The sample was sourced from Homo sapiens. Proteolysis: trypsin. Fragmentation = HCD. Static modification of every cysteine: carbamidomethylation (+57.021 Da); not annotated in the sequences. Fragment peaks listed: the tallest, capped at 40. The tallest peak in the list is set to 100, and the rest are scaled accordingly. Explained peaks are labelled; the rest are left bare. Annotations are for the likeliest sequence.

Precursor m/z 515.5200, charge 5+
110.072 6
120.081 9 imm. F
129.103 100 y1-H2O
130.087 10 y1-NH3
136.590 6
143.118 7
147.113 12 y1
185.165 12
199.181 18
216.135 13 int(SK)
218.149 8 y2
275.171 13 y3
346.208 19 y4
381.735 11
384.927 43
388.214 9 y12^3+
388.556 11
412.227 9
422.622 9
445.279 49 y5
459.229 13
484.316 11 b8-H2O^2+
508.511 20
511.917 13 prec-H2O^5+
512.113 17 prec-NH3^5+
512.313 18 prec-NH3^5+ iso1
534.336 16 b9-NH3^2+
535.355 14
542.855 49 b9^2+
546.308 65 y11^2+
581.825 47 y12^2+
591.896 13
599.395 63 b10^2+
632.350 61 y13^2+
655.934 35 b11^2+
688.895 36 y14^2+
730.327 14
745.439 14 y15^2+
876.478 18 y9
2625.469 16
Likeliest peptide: KPRKFSKLVLLTASKDSTKVAGAK
Match probability: 90%
Modifications: none
Molecular formula: C116H205N33O32
Error: +8.1 ppm
Cleavages seen: 11 of 23
Protein match: FLYWCH family member 2 (FLYWCH2, Q96CP2)
Position in protein: 35-58
Order not fixed by the main ion series: K1-V9, S14-K15, D16-K19